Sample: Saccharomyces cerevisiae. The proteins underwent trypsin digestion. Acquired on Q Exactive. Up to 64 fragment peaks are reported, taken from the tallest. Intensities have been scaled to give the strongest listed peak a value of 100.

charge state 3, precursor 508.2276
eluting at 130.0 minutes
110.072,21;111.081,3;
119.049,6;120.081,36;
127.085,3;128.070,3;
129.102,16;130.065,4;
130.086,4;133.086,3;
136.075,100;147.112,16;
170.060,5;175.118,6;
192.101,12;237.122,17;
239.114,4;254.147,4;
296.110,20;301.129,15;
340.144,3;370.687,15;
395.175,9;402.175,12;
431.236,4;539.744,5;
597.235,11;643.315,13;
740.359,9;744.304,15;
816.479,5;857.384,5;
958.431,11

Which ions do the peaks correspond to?
mz,ion
147.112,y(1) +K
296.110,y(2) +C(+45.99)
395.175,y(3) +V
597.235,y(5) +SD
744.304,y(6) +F
857.384,y(7) +I
958.431,y(8) +T
129.102,y(1)-H2O
130.086,y(1)-NH3
539.744,y(9)-NH3++
237.122,a(2)
239.114,int(HT)
301.129,int(YH)
402.175,int(TYH)
110.072,imm H
120.081,imm F
136.075,imm Y

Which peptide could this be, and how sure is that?
YTYHTIFSDVC(+45.99)K (confident, 99%)

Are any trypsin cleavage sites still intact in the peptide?
No site was missed.

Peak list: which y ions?
y1, y2, y3, y5, y6, y7 and y8.